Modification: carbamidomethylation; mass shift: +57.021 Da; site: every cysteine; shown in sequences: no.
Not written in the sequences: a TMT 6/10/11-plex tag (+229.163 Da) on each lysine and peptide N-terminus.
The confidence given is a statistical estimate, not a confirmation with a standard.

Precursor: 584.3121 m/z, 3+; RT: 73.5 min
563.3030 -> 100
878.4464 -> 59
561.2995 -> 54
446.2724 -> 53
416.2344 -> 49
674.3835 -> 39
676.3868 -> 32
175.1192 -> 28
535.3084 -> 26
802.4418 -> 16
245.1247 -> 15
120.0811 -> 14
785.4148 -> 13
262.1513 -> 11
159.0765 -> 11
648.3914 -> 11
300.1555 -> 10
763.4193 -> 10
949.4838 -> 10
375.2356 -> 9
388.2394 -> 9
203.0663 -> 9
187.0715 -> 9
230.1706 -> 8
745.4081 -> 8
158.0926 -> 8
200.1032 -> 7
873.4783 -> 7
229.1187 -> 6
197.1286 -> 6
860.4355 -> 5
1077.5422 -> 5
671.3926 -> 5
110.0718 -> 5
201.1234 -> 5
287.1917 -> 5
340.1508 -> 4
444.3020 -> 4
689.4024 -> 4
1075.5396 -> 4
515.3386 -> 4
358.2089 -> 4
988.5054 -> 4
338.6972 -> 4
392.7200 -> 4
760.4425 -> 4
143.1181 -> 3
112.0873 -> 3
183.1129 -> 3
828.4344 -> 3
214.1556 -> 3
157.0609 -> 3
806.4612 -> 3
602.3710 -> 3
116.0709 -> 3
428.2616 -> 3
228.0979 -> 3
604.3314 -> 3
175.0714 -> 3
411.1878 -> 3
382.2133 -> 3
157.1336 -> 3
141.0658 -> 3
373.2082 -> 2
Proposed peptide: GEFLSDAQLDALSR, probability 99%
Formula: C73[13C]4H124N19[15N]O26
Calculated mass: 1749.9100 Da
Mass error: +2.5 ppm
Interpreted peaks: 112.0873 [immonium R-NH3], 120.0811 [immonium F], 158.0926 [y1-NH3], 159.0765 [int(DA-CO)], 175.0714 [int(SD-CO)], 175.1192 [y1], 183.1129 [int(LS-H2O)], 187.0715 [int(DA)], 200.1032 [int(AQ)], 201.1234 [int(LS)], 203.0663 [int(SD)], 229.1187 [int(LD)], 230.1706 [intact tag], 245.1247 [y2-NH3], 262.1513 [y2], 287.1917 [b1], 300.1555 [int(LDA)], 358.2089 [y3-NH3], 375.2356 [y3], 388.2394 [a2], 392.7200 [y7-H2O²⁺], 416.2344 [b2], 428.2616 [y4-H2O], 446.2724 [y4], 535.3084 [a3], 561.2995 [y5], 563.3030 [b3], 648.3914 [a4], 674.3835 [y6], 676.3868 [b4], 745.4081 [b5-H2O], 763.4193 [b5], 785.4148 [y7-NH3], 802.4418 [y7], 860.4355 [b6-H2O], 873.4783 [y8], 878.4464 [b6], 949.4838 [b7], 988.5054 [y9], 1075.5396 [y10], 1077.5422 [b8]

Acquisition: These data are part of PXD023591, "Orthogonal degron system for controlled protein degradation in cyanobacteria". The sample was sourced from Synechococcus elongatus PCC 7942 = FACHB-805. The sample: strain: PCC 7942; method: TMT labelling, nanoLC-MS/MS Q Exactive HF-X, HCD DDA; mixed conditions: uninduced, 2 h induced, 4 h induced degron system (3 replicates each). The digest was prepared with trypsin.